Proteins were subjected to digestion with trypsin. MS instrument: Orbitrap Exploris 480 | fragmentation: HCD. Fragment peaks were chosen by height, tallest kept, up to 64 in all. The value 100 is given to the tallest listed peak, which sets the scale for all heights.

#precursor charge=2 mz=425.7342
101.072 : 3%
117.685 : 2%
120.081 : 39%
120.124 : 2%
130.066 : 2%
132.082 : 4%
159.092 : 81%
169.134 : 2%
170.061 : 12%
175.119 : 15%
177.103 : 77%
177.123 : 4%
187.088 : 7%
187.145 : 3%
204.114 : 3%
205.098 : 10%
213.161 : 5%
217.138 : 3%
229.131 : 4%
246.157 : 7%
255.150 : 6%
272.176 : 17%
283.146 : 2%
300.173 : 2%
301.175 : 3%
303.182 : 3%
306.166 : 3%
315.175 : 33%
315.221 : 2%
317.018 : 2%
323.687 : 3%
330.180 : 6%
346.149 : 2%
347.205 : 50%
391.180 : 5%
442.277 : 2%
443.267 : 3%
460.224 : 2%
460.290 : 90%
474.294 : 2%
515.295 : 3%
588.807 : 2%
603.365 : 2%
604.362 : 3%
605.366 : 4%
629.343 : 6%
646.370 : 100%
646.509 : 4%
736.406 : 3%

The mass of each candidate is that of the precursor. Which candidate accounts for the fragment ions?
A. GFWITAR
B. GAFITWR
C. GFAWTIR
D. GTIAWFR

A, GFWITAR. For the b and y ions, the match counts are 8 for A, 1 for B, 4 for C and 1 for D.

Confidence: 99%
Ion assignments: 175.119 [y1]; 246.157 [y2]; 347.205 [y3]; 460.290 [y4]; 646.370 [y5]; 323.687 [y5^2]; 205.098 [b2]; 391.180 [b3]; 229.131 [y2-NH3]; 330.180 [y3-NH3]; 442.277 [y4-H2O]; 443.267 [y4-NH3]; 629.343 [y5-NH3]; 315.175 [y5-NH3^2]; 187.088 [b2-H2O]; 177.103 [a2]; 272.176 [internal WI-CO]; 300.173 [internal WI]; 120.081 [immonium F]; 159.092 [immonium W]